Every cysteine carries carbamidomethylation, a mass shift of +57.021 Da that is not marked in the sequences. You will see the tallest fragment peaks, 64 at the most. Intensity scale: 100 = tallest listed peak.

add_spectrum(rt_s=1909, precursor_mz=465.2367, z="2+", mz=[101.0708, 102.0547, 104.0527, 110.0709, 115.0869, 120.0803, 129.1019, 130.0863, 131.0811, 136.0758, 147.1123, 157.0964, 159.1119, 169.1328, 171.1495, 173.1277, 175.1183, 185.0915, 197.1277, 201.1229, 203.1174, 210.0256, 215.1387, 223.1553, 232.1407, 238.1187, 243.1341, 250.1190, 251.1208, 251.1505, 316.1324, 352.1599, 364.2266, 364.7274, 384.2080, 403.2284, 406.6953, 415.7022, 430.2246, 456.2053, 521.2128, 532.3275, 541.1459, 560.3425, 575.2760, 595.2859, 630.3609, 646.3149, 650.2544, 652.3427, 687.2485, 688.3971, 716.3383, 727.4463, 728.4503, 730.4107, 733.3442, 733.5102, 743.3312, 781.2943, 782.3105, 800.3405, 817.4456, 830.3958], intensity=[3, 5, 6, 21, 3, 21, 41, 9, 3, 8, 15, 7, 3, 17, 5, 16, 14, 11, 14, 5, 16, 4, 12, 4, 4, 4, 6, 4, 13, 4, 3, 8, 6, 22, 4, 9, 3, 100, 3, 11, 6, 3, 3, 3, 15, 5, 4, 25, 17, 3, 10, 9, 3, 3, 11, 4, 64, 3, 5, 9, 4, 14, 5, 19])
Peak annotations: 175.12 is y1+; 403.23 is y3+; 575.28 is y5+; 646.31 is y6+; 733.34 is y7+; 830.40 is y8+; 415.70 is y8++; 197.13 is b2+; 251.12 is y4-NH3++; 406.70 is y8-H2O++; 169.13 is a2+; 157.10 is PS-CO internal; 185.09 is PS internal; 102.05 is imm. E
Peptide matches:
1) VPSAGDVER 99%
Modified residues: none | Calculated monoisotopic mass: 928.4614 Da | Error: -2.8 ppm | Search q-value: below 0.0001

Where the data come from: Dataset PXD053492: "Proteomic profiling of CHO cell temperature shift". The sample was obtained from Cricetulus griseus. Sample details: strain: CHO-K1 (monoclonal antibody producing); material: cells; medium: SFM-II; treatment: temperature shift to 31 °C. The digesting enzyme was trypsin. Mass spectrometer Orbitrap Eclipse, fragmentation HCD.